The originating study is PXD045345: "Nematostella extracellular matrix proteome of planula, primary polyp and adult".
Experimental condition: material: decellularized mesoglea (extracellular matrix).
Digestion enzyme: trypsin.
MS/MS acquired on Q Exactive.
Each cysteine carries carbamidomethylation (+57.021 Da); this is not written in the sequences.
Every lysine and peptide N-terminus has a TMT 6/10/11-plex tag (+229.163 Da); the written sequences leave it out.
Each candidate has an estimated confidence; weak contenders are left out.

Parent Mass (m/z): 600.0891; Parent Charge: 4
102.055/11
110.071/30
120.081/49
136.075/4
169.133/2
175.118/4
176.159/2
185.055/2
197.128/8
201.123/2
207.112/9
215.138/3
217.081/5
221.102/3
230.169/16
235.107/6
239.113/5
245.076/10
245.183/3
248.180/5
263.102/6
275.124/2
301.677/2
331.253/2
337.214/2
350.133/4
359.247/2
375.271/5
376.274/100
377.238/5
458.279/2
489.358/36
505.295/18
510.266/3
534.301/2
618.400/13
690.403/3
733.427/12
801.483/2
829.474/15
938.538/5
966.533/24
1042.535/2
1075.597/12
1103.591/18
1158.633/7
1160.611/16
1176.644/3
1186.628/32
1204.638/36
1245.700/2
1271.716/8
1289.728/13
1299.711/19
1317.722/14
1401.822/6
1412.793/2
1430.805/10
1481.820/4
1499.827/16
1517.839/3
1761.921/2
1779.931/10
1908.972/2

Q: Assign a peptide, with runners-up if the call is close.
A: FQPVQHHTILSFDEIK (confidence 99%)

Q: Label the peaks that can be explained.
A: immonium E = 102.055 | immonium H = 110.071 | immonium F = 120.081 | int(PV-CO) = 169.133 | int(PV) = 197.128 | int(LS) = 201.123 | int(SF-CO) = 207.112 | int(TI) = 215.138 | int(DE-CO) = 217.081 | int(HT-H2O) = 221.102 | cleaved tag = 230.169 | int(SF) = 235.107 | int(HT) = 239.113 | int(DE) = 245.076 | y(2) 2+ = 245.183 | int(FD) = 263.102 | int(HH) = 275.124 | int(SFD) = 350.133 | y(1)-NH3 = 359.247 | y(1) = 376.274 | b(1) = 377.238 | y(2) = 489.358 | b(2) = 505.295 | y(3) = 618.400 | y(4) = 733.427 | a(5) = 801.483 | b(5) = 829.474 | a(6) = 938.538 | b(6) = 966.533 | a(7) = 1075.597 | b(7) = 1103.591 | a(8) = 1176.644 | b(8)-H2O = 1186.628 | b(8) = 1204.638 | a(9) = 1289.728 | b(9)-H2O = 1299.711 | b(9) = 1317.722 | b(10)-H2O = 1412.793 | b(10) = 1430.805 | b(11)-H2O = 1499.827 | b(11) = 1517.839 | b(13)-H2O = 1761.921 | b(13) = 1779.931 | b(14) = 1908.972

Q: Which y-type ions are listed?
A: y1, y2, y3 and y4.

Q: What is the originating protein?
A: Uncharacterized protein (NEMVEDRAFT_v1g131119, A7STI5), residues 128 to 143; number of other genes with the same peptide: 2.

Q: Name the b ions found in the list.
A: b1, b2, b5, b6, b7, b8, b9, b10, b11, b13 and b14.

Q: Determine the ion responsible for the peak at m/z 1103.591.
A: m/z 1103.591, ion b(7), the first 7 residues (FQPVQHH), charge 1+.